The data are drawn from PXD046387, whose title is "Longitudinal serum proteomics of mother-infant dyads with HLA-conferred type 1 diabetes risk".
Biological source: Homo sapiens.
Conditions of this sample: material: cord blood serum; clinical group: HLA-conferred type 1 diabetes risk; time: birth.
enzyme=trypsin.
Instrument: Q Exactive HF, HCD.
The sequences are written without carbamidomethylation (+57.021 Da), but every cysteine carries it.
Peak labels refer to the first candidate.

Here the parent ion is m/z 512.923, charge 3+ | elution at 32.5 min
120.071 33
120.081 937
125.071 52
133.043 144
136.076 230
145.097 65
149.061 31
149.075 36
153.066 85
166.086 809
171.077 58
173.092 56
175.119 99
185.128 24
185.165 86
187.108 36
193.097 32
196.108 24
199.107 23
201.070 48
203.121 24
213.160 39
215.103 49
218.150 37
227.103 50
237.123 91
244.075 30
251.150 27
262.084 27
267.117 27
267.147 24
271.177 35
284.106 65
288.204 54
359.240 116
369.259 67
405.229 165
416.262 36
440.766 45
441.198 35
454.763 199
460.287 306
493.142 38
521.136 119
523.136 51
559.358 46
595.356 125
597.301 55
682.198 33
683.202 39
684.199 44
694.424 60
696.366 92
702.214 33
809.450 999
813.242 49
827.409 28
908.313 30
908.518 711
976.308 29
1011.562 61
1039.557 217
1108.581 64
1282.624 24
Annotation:
ion	m/z
imm(F)	120.08
imm(C(cam))	133.04
int TA-CO	145.10
y1	166.09
int TA	173.09
a2	185.17
int VD-CO	187.11
int PE-CO	199.11
b2	213.16
int VD	215.10
int PE	227.10
y2	237.12
int CT-H2O	244.08
int CT	262.08
b3	369.26
b7^2+	405.23
int PEVD	441.20
b8^2+	454.76
b5	595.36
b6	694.42
b7	809.45
b8	908.52
a9	1011.56
b9	1039.56
b11-H2O	1282.62
Possible peptides:
  LVRPEVDVMCTAF 0.99
Modifications: only the fixed ones | Molecular formula: C67H109N17O20S2 | Monoisotopic mass: 1535.7476 Da | Matched intensity: 69% | Bonds covered: 9 of 12 | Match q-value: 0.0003 | Source protein: Albumin (ALB, P02768) | Protein positions: 139-151 | Neutral mass: 1535.747 Da | Cleavage: one end was not made by the enzyme | Order not shown by the fragments: L1-V2, P4-E5, C10-T11